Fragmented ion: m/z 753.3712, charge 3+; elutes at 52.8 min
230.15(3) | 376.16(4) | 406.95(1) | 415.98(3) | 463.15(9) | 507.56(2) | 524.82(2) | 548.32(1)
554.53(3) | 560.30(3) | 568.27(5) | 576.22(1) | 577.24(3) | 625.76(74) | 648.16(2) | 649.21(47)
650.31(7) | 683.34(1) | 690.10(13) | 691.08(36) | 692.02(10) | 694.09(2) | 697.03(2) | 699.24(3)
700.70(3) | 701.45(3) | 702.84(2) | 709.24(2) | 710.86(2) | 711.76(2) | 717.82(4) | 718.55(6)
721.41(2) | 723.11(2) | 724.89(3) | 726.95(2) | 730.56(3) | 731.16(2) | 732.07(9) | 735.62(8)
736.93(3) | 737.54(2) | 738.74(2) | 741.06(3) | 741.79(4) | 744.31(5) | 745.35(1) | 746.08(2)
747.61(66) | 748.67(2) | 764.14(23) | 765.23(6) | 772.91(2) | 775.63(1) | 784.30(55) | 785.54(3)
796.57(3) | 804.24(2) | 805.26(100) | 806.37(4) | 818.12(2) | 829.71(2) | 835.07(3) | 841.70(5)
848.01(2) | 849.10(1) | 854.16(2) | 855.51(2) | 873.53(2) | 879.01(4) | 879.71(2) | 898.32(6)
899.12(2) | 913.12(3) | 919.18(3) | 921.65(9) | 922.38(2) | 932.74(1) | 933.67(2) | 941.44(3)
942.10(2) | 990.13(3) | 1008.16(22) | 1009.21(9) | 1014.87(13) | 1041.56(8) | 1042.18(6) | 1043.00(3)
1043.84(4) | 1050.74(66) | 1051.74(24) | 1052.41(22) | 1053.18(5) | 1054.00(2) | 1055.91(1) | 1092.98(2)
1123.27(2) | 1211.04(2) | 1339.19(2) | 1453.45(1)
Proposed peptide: (+229.16)-WC(+57.02)DK(+229.16)SDEDDWSK(+229.16)
Estimated probability: 99%
Modified residues: a TMT 6/10/11-plex tag on the N-terminus, carbamidomethylation on C2, a TMT 6/10/11-plex tag on K4 and a TMT 6/10/11-plex tag on K12
Elemental formula: C90[13C]12H151N20[15N]3O32S
Error: -0.5 ppm
Explained intensity: 52%
Cleavages seen: 9 of 11
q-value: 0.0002
Protein match: ATP-dependent RNA helicase DDX3X (Ddx3x, Q62167)
Location: 127-138
Organism: Mus musculus
Order not shown by the fragments: K4-D6
Fragment ions: y1+ 376.16, b1+ 415.98, y2+ 463.15, b6++ 625.76, y3+ 649.21, y3+ iso1 650.31, b7++ 690.10, b3+ 691.08, b3+ iso1 692.02, y4+ 764.14, y4+ iso1 765.23, y9++ 784.30, b9++ 805.26, y10++ 841.70, b10++ 898.32, y11++ 921.65, y6+ 1008.16, y6+ iso1 1009.21

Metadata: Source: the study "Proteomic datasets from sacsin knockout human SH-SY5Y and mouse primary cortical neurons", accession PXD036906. The specimen is from Mus musculus. Proteolysis: trypsin. MS/MS fragmentation: CID. Low-resolution MS/MS; allow 0.5 m/z on fragment masses.